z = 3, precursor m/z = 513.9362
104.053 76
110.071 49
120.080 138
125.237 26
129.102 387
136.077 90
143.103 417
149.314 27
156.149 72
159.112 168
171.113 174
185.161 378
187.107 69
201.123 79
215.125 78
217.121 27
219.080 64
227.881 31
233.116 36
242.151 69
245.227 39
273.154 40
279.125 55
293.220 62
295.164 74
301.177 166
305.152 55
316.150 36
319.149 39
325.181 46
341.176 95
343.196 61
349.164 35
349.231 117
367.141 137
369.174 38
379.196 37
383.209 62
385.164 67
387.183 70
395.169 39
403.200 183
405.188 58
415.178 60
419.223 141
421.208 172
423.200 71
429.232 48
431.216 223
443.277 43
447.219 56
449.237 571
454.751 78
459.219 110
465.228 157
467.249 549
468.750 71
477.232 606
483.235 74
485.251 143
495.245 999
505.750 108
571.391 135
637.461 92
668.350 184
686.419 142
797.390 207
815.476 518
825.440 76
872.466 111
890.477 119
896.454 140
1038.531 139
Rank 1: AVMSIAAVEGLDAHR
Assignment confidence: very likely
Formula: C65H110N20O21S
Mass error: -0.5 ppm
Peak labels: y3 = 383.209 | y6 = 668.350 | y7 = 797.390 | y8 = 896.454 | y10 = 1038.531 | b2 = 171.113 | b9 = 872.466 | M immonium = 104.053 | H immonium = 110.071

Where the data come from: Proteins were digested with trypsin.